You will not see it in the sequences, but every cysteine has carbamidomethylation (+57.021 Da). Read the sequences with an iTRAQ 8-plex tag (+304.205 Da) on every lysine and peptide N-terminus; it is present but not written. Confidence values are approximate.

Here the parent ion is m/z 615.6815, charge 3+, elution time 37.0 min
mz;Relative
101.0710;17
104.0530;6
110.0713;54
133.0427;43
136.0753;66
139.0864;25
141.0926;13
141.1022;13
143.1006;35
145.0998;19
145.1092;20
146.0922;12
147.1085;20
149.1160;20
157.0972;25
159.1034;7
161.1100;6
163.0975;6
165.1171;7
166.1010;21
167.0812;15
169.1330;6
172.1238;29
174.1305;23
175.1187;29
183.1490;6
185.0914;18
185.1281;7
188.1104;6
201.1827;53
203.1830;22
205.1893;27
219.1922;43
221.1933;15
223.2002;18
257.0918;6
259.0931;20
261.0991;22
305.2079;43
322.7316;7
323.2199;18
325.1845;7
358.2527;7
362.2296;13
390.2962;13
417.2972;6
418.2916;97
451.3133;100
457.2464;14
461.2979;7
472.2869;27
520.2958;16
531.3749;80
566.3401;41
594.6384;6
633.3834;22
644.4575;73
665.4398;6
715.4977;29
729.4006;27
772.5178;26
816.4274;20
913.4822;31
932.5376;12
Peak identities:
451.3133 y_1
566.3401 y_2
729.4006 y_3
816.4274 y_4
913.4822 y_5
457.2464 y_5++
418.2916 b_1
531.3749 b_2
644.4575 b_3
715.4977 b_4
772.5178 b_5
932.5376 b_6
390.2962 a_1
157.0972 internal PS-CO
167.0812 internal PS-H2O
185.0914 internal PS
185.1281 internal LA
133.0427 immonium C(cam)
136.0753 immonium Y
305.2079 cleaved tag
Possible sequences: {"ILLAGCPSYDK": "very high"}
Modified residues: only the fixed ones | Chemical formula: C69[13C]14H137N19[15N]2O23S | Calculated monoisotopic mass: 1844.0327 Da | Precursor mass error: -5.4 ppm | Explained intensity: 50% | Residues the ladder does not order: none

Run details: The proteins had been digested by trypsin. Spectra from Q Exactive.